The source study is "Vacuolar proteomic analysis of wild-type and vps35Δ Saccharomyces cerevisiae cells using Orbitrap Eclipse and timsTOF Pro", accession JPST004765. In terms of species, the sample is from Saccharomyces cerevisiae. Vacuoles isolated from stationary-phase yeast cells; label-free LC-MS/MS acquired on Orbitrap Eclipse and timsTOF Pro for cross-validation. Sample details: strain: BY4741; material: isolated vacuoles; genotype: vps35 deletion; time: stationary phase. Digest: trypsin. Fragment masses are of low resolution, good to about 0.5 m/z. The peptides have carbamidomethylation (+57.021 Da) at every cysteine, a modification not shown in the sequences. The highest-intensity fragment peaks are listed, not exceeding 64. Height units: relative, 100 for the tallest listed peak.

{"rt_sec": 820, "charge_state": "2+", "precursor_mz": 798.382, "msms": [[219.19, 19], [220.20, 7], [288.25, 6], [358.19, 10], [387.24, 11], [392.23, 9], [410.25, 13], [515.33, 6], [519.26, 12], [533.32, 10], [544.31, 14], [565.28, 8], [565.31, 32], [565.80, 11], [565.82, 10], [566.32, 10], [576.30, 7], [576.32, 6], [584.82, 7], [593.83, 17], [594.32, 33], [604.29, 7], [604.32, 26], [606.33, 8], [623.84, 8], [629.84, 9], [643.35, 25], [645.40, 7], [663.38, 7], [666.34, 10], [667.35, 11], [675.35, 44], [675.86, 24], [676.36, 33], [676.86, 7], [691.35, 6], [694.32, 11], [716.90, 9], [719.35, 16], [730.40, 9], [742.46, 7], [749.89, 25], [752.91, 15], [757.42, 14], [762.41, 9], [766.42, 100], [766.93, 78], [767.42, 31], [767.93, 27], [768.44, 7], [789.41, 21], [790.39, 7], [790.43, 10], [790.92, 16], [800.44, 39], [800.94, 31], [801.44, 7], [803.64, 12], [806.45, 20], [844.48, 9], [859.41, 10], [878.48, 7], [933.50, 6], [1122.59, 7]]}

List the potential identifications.
VFYGHDASM(ox)GLNLR (prob. 99%)

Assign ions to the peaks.
288.25 y2+
515.33 y4+
806.45 y7+
565.31 y10++
593.83 y11++
675.35 y12++
410.25 b3+
604.32 b5+
790.39 b7+
584.82 y11-H2O++
392.23 b3-H2O+
859.41 b8-H2O+
219.19 a2+
576.30 a5+
691.35 a6+
762.41 a7+
719.35 b6+ or y6+

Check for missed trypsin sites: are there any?
Missed sites: 0.

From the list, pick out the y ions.
y2, y4, y7, y10, y11 and y12.

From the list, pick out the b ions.
b3, b5 and b7.

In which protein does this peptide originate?
Zinc-dependent endopolyphosphatase (PPN2, P40152), residues 273 to 286.